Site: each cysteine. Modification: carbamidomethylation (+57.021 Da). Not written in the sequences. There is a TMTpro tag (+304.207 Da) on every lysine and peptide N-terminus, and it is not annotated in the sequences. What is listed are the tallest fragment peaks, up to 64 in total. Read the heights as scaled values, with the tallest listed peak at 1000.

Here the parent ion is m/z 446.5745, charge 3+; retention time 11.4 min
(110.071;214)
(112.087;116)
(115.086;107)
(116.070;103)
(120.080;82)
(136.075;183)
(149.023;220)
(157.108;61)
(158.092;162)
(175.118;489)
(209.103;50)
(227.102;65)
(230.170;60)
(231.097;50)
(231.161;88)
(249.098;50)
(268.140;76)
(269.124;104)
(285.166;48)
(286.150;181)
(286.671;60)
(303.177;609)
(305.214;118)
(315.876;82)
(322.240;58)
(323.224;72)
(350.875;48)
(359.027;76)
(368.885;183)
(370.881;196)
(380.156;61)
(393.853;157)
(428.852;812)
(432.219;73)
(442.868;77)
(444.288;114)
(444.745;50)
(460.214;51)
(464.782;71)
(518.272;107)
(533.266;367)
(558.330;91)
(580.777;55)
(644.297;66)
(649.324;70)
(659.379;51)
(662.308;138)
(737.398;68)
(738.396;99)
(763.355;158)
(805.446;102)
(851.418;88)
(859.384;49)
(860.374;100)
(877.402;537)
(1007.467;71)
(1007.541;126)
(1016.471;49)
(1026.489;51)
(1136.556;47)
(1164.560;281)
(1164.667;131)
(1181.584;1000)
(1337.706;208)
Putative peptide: RNTETEQR (confidence 99%)
Elemental formula: C47[13C]7H93N17[15N]2O20; Monoisotopic mass: 1336.7020 Da; Precursor error: -0.2 ppm; Backbone bonds with an ion: 7 of 7; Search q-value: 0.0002; Measured neutral mass: 1336.702 Da
Ion assignments:
y(1)+ 175.12
y(2)+ 303.18
y(3)+ 432.22
y(4)+ 533.27
y(5)+ 662.31
y(6)+ 763.36
y(7)+ 877.40
b(1)++ 231.16
b(4)+ 805.45
b(6)++ 518.27
y(1)-H2O+ 157.11
y(1)-NH3+ 158.09
y(2)-H2O+ 285.17
y(2)-NH3+ 286.15
y(5)-H2O+ 644.30
y(7)-H2O+ 859.38
y(7)-NH3+ 860.37
b(2)-NH3+ 558.33
b(3)-NH3+ 659.38
b(5)-H2O++ 444.75
precursor+ 1337.71
Imm-R-NH3 112.09
cleaved tag 305.21

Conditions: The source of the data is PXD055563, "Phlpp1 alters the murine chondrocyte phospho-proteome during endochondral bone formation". The sample was obtained from Mus musculus. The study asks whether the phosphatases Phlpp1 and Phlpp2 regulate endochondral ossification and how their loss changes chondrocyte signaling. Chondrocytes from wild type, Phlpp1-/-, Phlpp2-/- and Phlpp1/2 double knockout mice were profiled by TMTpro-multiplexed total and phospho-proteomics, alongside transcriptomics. Conditions of this sample: material: chondrocytes; extract: total protein (unenriched); fraction: 11. Digestion of the proteins employed trypsin. Tandem mass spectra were obtained on Orbitrap Fusion Lumos.